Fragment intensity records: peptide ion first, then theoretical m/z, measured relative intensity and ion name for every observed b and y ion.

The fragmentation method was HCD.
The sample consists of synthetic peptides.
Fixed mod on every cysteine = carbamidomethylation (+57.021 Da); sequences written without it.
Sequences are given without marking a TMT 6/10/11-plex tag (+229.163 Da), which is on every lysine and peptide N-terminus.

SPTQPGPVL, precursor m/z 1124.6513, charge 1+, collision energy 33
(317.202, 270) = b1+
(328.223, 80) = y3+
(385.245, 50) = y4+
(482.297, 520) = y5+
(515.303, 180) = b3+
(610.356, 30) = y6+
(643.361, 1000) = b4+
(740.414, 30) = b5+
(797.435, 150) = b6+
(808.456, 100) = y8+
(894.488, 10) = b7+
(993.557, 90) = b8+

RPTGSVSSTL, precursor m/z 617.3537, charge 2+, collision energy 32
(132.102, 100) = y1+
(233.150, 380) = y2+
(320.182, 50) = y3+
(364.716, 70) = b5++
(386.271, 150) = b1+
(407.214, 20) = y4+
(414.250, 110) = b6++
(457.766, 250) = b7++
(501.283, 490) = b8++
(551.806, 1000) = b9++
(641.393, 20) = b4+
(728.425, 30) = b5+
(827.494, 130) = b6+
(848.436, 50) = y9+
(914.526, 130) = b7+
(1001.558, 170) = b8+
(1102.605, 60) = b9+

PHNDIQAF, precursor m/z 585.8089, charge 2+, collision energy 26
(166.086, 100) = y1+
(237.123, 80) = y2+
(347.180, 410) = b4++
(365.182, 40) = y3+
(403.722, 260) = b5++
(464.282, 30) = b2+
(467.751, 1000) = b6++
(503.269, 450) = b7++
(578.325, 20) = b3+
(693.352, 240) = b4+
(806.436, 470) = b5+
(934.494, 170) = b6+
(1005.531, 30) = b7+

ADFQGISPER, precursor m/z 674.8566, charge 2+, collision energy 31
(175.119, 670) = y1+
(301.207, 240) = b1+
(304.162, 10) = y2+
(401.214, 170) = y3+
(416.234, 1000) = b2+
(488.246, 140) = y4+
(563.303, 120) = b3+
(601.330, 40) = y5+
(658.352, 200) = y6+
(691.361, 260) = b4+
(748.383, 350) = b5+
(786.410, 130) = y7+
(861.467, 480) = b6+
(933.479, 930) = y8+
(948.499, 610) = b7+
(1048.506, 270) = y9+
(1174.594, 470) = b9+

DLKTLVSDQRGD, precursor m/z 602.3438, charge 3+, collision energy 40
(134.045, 40) = y1+
(191.066, 70) = y2+
(345.197, 310) = b1+
(347.167, 40) = y3+
(408.273, 100) = b3++
(458.281, 100) = b2+
(458.797, 180) = b4++
(475.226, 1000) = y4+
(515.339, 370) = b5++
(564.873, 180) = b6++
(608.389, 100) = b7++
(665.903, 600) = b8++
(677.285, 60) = y6+
(729.932, 60) = b9++
(730.917, 130) = y11++
(776.353, 60) = y7+
(889.437, 40) = y8+
(990.485, 50) = y9+

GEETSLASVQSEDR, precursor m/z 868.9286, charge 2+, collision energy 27
(175.119, 1000) = y1+
(287.192, 90) = b1+
(290.146, 300) = y2+
(416.234, 270) = b2+
(506.221, 120) = y4+
(545.277, 340) = b3+
(634.279, 150) = y5+
(646.325, 160) = b4+
(733.348, 320) = y6+
(820.380, 160) = y7+
(846.441, 330) = b6+
(891.417, 240) = y8+
(917.478, 290) = b7+
(1004.501, 240) = y9+
(1091.533, 190) = y10+
(1103.578, 130) = b9+
(1192.580, 140) = y11+
(1231.637, 110) = b10+
(1321.623, 80) = y12+
(1447.711, 70) = b12+
(1562.738, 130) = b13+

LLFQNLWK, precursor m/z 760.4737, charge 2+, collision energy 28
(343.254, 1000) = b1+
(376.276, 770) = y1+
(456.338, 810) = b2+
(562.355, 410) = y2+
(589.350, 20) = y7++
(603.407, 380) = b3+
(675.439, 180) = y3+
(731.465, 190) = b4+
(789.482, 200) = y4+
(845.508, 120) = b5+
(917.541, 130) = y5+
(958.592, 150) = b6+
(1064.609, 150) = y6+
(1144.672, 60) = b7+
(1177.693, 100) = y7+

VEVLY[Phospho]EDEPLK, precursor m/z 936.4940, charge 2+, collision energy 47
(329.239, 430) = b1+
(376.276, 420) = y1+
(458.281, 1000) = b2+
(489.360, 70) = y2+
(557.350, 350) = b3+
(586.413, 240) = y3+
(670.434, 170) = b4+
(715.455, 40) = y4+
(830.482, 20) = y5+
(913.463, 20) = b5+
(959.525, 10) = y6+
(1042.506, 10) = b6+
(1157.533, 30) = b7+

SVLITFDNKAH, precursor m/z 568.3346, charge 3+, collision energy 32
(156.077, 1000) = y1+
(227.114, 300) = y2+
(292.690, 50) = y3++
(317.202, 60) = b1+
(349.711, 290) = y4++
(407.224, 180) = y5++
(416.271, 250) = b2+
(480.759, 150) = y6++
(529.355, 650) = b3+
(531.282, 110) = y7++
(584.372, 80) = y3+
(642.439, 490) = b4+
(698.415, 100) = y4+
(738.945, 390) = b9++
(743.486, 260) = b5+
(774.464, 790) = b10++
(813.442, 130) = y5+
(960.510, 100) = y6+
(1005.582, 120) = b7+
(1061.558, 60) = y7+

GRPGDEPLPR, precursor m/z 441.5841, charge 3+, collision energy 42
(175.119, 300) = y1+
(222.150, 100) = b2++
(241.658, 40) = y4++
(272.172, 330) = y2+
(287.192, 50) = b1+
(299.187, 30) = b4++
(356.701, 1000) = b5++
(385.256, 80) = y3+
(421.222, 400) = b6++
(440.730, 30) = y8++
(443.293, 20) = b2+
(469.748, 250) = b7++
(482.309, 580) = y4+
(526.290, 70) = b8++
(597.367, 20) = b4+
(611.351, 120) = y5+
(712.394, 30) = b5+
(726.378, 20) = y6+
(783.400, 40) = y7+
(841.437, 10) = b6+
(880.452, 80) = y8+

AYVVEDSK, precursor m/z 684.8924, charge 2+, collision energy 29
(301.207, 400) = b1+
(376.276, 60) = y1+
(463.308, 1000) = y2+
(464.271, 230) = b2+
(563.339, 460) = b3+
(578.335, 260) = y3+
(662.407, 260) = b4+
(707.377, 350) = y4+
(791.450, 190) = b5+
(806.446, 360) = y5+
(905.514, 240) = y6+
(906.477, 970) = b6+
(993.509, 60) = b7+
(1068.578, 330) = y7+

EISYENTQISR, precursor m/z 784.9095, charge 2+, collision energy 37
(175.119, 430) = y1+
(262.151, 130) = y2+
(359.213, 1000) = b1+
(375.235, 60) = y3+
(472.297, 310) = b2+
(503.294, 70) = y4+
(559.329, 320) = b3+
(604.341, 130) = y5+
(718.384, 260) = y6+
(722.392, 290) = b4+
(847.427, 90) = y7+
(851.435, 440) = b5+
(965.478, 260) = b6+
(1010.490, 130) = y8+
(1066.525, 120) = b7+
(1097.522, 350) = y9+
(1194.584, 150) = b8+
(1210.606, 360) = y10+
(1307.668, 40) = b9+

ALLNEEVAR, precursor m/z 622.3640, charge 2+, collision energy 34
(175.119, 1000) = y1+
(246.156, 100) = y2+
(301.207, 600) = b1+
(345.224, 520) = y3+
(414.291, 370) = b2+
(474.267, 310) = y4+
(527.375, 240) = b3+
(603.310, 40) = y5+
(641.418, 150) = b4+
(717.353, 90) = y6+
(770.461, 210) = b5+
(830.437, 110) = y7+
(899.504, 320) = b6+
(943.521, 160) = y8+
(998.572, 130) = b7+
(1069.609, 110) = b8+

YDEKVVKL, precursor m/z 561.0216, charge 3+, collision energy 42
(393.234, 330) = b1+
(489.360, 590) = y2+
(497.784, 310) = b4++
(508.260, 1000) = b2+
(522.881, 220) = y5++
(547.318, 330) = b5++
(587.402, 480) = y6++
(588.428, 500) = y3+
(596.853, 270) = b6++
(637.303, 230) = b3+
(644.916, 210) = y7++
(687.497, 230) = y4+
(994.561, 40) = b4+
(1093.629, 40) = b5+
(1192.698, 30) = b6+